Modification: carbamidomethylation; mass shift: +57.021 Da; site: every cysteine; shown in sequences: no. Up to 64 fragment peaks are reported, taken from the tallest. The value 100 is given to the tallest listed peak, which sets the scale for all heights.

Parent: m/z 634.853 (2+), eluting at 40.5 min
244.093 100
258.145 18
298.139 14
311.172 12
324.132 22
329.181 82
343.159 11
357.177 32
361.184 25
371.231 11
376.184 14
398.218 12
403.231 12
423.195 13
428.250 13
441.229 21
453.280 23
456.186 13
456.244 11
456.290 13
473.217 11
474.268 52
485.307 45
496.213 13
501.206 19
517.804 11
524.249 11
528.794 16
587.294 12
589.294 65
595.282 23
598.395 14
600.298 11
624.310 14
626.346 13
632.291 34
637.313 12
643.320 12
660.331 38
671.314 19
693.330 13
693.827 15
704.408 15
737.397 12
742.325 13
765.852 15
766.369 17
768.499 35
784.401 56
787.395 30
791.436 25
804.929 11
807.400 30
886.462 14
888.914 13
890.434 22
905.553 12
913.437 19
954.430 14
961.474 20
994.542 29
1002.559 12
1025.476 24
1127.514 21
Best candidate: SFEHGLLPIQK (confidence 0.99)
Molecular formula: C59H93N15O16
Theoretical neutral mass: 1267.6925 Da
Explained intensity: 27%
Bonds covered: 7 of 10
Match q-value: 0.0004
Precursor neutral mass: 1267.691 Da
Assigned peaks: y4 at 485.307, y5 at 598.395, y7 at 768.499, y8 at 905.553, y8++ at 453.280, y9++ at 517.804, b4 at 501.206, b6 at 671.314, b7 at 784.401, b8++ at 441.229, b9 at 994.542, y2-NH3 at 258.145, y3-NH3 at 371.231, a4 at 473.217, a6 at 643.320, prec-NH3++ at 626.346, internal-EHG at 324.132

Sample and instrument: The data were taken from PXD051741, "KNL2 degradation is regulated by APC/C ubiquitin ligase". The sample was taken from Arabidopsis thaliana. Sample conditions: extract: IgG bead affinity purification, in-gel tryptic digest. Digestion of the proteins employed trypsin. These spectra were measured on maXis.